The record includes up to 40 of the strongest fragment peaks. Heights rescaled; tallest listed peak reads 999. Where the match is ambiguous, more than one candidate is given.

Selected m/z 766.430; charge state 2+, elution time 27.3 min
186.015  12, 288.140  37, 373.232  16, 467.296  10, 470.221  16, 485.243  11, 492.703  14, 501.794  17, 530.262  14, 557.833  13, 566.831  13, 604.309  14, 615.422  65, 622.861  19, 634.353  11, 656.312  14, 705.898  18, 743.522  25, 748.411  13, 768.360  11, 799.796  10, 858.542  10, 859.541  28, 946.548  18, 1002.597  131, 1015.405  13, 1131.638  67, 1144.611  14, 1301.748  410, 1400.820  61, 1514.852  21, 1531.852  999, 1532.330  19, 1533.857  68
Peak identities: 288.140 -> b(3) | 501.794 -> y(9)++ | 530.262 -> b(5) | 615.422 -> y(5) | 622.861 -> y(11)++ | 656.312 -> b(7)-H2O | 743.522 -> y(6) | 858.542 -> y(7) | 1002.597 -> y(9) | 1131.638 -> y(10) | 1301.748 -> y(12) | 1400.820 -> y(13) | 1531.852 -> precursor
Proposed peptides:
* MVGLEGSDKLTILR [99%]
Mods: none
Theoretical neutral mass: 1530.8440 Da
Stretches of unproven order: G6-S7, L10-R14

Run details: Sample species: Homo sapiens. The peptides come from proteins digested with trypsin. These spectra were measured on maXis.